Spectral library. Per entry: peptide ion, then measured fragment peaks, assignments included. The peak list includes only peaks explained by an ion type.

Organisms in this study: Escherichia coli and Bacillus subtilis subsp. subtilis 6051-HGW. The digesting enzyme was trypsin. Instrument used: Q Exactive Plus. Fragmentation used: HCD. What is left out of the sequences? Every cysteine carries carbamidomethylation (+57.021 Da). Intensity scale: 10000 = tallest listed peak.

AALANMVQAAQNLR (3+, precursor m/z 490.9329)
mz 104.054 intens 1098 [imm(M)]
mz 115.087 intens 3721 [a2]
mz 143.082 intens 1731 [b2]
mz 175.119 intens 2810 [y1]
mz 256.165 intens 1533 [b3]
mz 299.172 intens 889 [int LAN]
mz 317.128 intens 1277 [int ANM]
mz 402.246 intens 961 [y3]
mz 441.245 intens 1190 [b5]
mz 530.302 intens 3501 [y4]
mz 555.261 intens 873 [b6-NH3]
mz 572.280 intens 1533 [b6]
mz 601.339 intens 6675 [y5]
mz 672.375 intens 6641 [y6]
mz 783.409 intens 2756 [y7-NH3]
mz 800.441 intens 10000 [y7]
mz 899.501 intens 1090 [y8]
How sure: 0.99

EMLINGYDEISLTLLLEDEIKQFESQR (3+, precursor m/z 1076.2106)
mz 233.095 intens 3094 [a2]
mz 243.079 intens 1489 [b2-H2O]
mz 261.090 intens 8141 [b2]
mz 356.164 intens 3297 [b3-H2O]
mz 374.174 intens 7760 [b3]
mz 390.209 intens 1211 [y3]
mz 666.325 intens 1558 [y5]
mz 794.381 intens 1924 [y6]
mz 922.471 intens 1234 [y7]
mz 1025.045 intens 4259 [y17++]
mz 1081.582 intens 1683 [y18++]
mz 1146.105 intens 1534 [y19++]
mz 1164.600 intens 1360 [y9]
mz 1203.624 intens 3752 [y20++]
mz 1279.630 intens 1216 [y10]
mz 1285.156 intens 2468 [y21++]
mz 1313.666 intens 7374 [y22++]
mz 1362.173 intens 2777 [y23-NH3++]
mz 1370.688 intens 10000 [y23++]
mz 1390.679 intens 1629 [y11-H2O]
mz 1408.674 intens 2844 [y11]
mz 1427.227 intens 3169 [y24++]
mz 1521.746 intens 3756 [y12]
mz 1634.848 intens 2517 [y13]
mz 1747.903 intens 1519 [y14]
mz 1848.949 intens 1837 [y15]
mz 2049.072 intens 1692 [y17]
How sure: 0.99

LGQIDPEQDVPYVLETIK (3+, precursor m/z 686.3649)
mz 143.118 intens 931 [a2]
mz 147.112 intens 1046 [y1]
mz 171.112 intens 450 [b2]
mz 199.107 intens 417 [int PE-CO]
mz 227.102 intens 857 [int PE]
mz 233.128 intens 2520 [int PY-CO]
mz 244.092 intens 378 [int QD]
mz 261.124 intens 1948 [int PY]
mz 299.170 intens 2705 [b3]
mz 355.162 intens 1235 [int PEQ]
mz 360.193 intens 1213 [int VPY]
mz 361.243 intens 780 [y3]
mz 412.254 intens 994 [b4]
mz 414.199 intens 492 [int GQID]
mz 470.188 intens 5210 [int DPEQ]
mz 473.276 intens 439 [int PYVL]
mz 481.781 intens 3975 [y8++]
mz 490.288 intens 829 [y4]
mz 527.281 intens 2747 [b5]
mz 569.256 intens 371 [int PEQDV]
mz 603.372 intens 1221 [y5]
mz 702.439 intens 1855 [y6]
mz 753.385 intens 507 [b7]
mz 865.501 intens 1830 [y7]
mz 881.437 intens 382 [b8]
mz 962.555 intens 10000 [y8]
mz 996.458 intens 2803 [b9]
mz 1095.527 intens 1109 [b10]
How sure: 0.99